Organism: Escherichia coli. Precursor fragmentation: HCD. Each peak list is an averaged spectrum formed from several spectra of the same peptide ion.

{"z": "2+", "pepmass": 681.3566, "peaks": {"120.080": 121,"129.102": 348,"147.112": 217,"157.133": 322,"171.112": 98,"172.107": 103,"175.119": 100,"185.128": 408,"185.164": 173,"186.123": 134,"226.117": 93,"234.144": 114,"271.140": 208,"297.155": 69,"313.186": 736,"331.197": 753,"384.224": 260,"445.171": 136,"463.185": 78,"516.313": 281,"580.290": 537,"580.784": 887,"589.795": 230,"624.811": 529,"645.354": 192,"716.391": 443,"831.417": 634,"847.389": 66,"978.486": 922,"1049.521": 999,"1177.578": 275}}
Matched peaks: y1 = 147.11, y2 = 234.14, y3 = 331.20, y5 = 516.31, y6 = 645.35, y7 = 716.39, y8 = 831.42, y9 = 978.49, y10 = 1049.52, y11 = 1177.58, y12 2+ = 624.81, b2 = 185.13, b3 = 313.19, b4 = 384.22, y1-H2O = 129.10, y11-H2O 2+ = 580.29, y11-NH3 2+ = 580.78, a2 = 157.13, internal GK = 186.12, internal AQA = 271.14, internal FDAE = 463.19, immonium F = 120.08
Sequence: IAQAFDAEGKPSK
Conf.: 99%
Alternative assignments: none close
Modifications: none; Formula: C60H96N16O20; Monoisotopic mass: 1360.6987 Da; Matched intensity: 90%; Bonds covered: 11 of 12; Protein: Glycine--tRNA ligase beta subunit (glyS, P00961); Position in protein: 77-89; Taxon: Escherichia coli